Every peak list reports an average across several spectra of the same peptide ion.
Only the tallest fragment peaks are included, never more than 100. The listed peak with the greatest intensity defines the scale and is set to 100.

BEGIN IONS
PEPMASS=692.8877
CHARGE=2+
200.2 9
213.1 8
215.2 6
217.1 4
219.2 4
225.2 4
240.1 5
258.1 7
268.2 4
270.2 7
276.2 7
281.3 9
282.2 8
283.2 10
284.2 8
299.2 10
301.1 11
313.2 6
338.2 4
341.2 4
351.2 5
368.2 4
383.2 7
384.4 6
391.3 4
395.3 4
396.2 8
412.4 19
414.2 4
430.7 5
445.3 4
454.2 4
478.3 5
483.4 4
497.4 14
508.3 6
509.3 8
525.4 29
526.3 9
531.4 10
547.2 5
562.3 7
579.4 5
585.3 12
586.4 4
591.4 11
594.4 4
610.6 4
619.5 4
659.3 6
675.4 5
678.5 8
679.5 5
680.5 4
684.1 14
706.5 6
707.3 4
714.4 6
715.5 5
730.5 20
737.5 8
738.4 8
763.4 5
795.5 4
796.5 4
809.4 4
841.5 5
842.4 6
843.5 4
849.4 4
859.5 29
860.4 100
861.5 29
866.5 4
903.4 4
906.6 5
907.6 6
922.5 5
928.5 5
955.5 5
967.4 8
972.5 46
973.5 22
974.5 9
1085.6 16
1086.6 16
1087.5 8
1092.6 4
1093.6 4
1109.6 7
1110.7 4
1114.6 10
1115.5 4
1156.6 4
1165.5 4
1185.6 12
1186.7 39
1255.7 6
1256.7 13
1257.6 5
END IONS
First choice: KAVLLPGDLSDEK
Probability correct: 99%
Molecular formula: C61H105N15O21
Backbone bonds with an ion: 10 of 12
Residues the ladder does not order: G7-D8, E12-K13
Peaks accounted for: 200.2 = b2; 258.1 = y2-H2O; 276.2 = y2; 281.3 = b3-H2O; 299.2 = b3; 391.3 = y3; 395.3 = b4-NH3; 412.4 = b4; 478.3 = y4; 497.4 = a5; 508.3 = b5-NH3; 525.4 = b5; 526.3 = b5 13C; 591.4 = y5; 684.1 = p-H2O++; 763.4 = y7; 842.4 = y8-H2O; 860.4 = y8; 861.5 = y8 13C; 907.6 = b9; 955.5 = y9-H2O; 973.5 = y9; 974.5 = y9 13C; 1086.6 = y10; 1087.5 = y10 13C; 1092.6 = b11-NH3; 1109.6 = b11; 1110.7 = b11 13C; 1185.6 = y11; 1256.7 = y12; 1257.6 = y12 13C

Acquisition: The sample comes from Escherichia coli. Fragmentation: HCD. Fragment masses are of low resolution, good to about 0.5 m/z.